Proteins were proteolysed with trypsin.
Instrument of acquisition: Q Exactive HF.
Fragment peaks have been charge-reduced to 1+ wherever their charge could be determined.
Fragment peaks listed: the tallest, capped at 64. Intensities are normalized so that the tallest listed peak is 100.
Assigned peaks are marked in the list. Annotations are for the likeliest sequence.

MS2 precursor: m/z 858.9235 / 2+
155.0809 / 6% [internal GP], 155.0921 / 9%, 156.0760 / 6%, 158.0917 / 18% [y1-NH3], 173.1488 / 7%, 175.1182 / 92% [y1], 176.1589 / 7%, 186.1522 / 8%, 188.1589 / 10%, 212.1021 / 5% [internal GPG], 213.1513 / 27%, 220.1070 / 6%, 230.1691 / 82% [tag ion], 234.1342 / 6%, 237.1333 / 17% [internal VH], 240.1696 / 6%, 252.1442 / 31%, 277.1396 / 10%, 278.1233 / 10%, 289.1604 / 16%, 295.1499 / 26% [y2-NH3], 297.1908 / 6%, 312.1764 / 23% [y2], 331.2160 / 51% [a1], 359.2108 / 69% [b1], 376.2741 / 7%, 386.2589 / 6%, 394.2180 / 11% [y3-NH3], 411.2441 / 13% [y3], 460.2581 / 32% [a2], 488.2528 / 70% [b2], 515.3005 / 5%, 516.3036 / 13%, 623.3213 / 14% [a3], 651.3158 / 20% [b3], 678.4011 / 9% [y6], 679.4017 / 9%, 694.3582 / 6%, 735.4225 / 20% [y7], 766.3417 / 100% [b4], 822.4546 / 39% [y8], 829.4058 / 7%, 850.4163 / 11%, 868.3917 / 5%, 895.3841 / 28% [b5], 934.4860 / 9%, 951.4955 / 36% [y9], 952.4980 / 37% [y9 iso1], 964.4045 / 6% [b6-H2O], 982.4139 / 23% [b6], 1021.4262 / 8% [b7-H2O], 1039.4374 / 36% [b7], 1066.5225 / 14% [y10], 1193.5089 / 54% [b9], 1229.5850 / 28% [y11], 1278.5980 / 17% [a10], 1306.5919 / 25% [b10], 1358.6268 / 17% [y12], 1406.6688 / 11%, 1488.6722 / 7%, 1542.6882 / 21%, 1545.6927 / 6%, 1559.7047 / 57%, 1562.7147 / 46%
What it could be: {"[+229.1629]-EEYDESGPGIVHR": 0.99}
Modified residues: a TMT 6/10/11-plex tag on the N-terminus
Monoisotopic mass: 1715.8318 Da
Error: +0.4 ppm
Matched intensity: 73%
Backbone bonds with an ion: 11 of 12
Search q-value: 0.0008
Residues the ladder does not order: P8-G9